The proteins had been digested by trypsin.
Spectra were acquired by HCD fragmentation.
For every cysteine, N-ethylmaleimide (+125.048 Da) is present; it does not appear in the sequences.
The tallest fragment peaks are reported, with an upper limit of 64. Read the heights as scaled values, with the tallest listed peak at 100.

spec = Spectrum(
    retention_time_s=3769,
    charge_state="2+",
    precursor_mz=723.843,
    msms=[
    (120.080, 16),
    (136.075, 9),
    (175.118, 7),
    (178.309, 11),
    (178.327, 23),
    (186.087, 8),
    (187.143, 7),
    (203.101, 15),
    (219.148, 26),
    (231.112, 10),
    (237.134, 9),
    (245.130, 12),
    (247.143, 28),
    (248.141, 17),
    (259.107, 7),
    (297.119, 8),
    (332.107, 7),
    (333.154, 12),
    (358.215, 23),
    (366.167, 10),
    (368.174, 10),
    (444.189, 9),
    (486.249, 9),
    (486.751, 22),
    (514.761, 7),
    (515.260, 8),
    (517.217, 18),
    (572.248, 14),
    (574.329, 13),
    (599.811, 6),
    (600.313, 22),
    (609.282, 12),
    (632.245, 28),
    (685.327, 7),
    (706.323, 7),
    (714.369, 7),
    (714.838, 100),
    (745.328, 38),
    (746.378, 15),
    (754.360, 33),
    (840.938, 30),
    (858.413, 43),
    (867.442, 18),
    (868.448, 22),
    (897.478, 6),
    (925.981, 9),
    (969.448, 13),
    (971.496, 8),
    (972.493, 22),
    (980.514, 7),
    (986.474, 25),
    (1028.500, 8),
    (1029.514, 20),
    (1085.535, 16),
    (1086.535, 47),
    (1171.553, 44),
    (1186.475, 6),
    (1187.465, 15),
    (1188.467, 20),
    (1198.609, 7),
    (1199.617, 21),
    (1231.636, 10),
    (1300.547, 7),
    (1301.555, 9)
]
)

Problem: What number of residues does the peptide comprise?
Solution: The peptide has 11 residues.

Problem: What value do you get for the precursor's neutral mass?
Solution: The value is 1445.671 Da, the product of (m/z − 1.00728) and 2.

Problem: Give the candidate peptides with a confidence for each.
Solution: QFGQQLLDNCR
Estimated probability: 99%

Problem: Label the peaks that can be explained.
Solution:
  120.080 immonium F
  175.118 y1
  248.141 a2
  259.107 b2-NH3
  333.154 b3
  444.189 b4-NH3
  517.217 y3
  572.248 b5-NH3
  632.245 y4
  685.327 b6-NH3
  714.838 precursor-H2O 2+
  745.328 y5
  858.413 y6
  969.448 y7-NH3
  986.474 y7
  1171.553 y9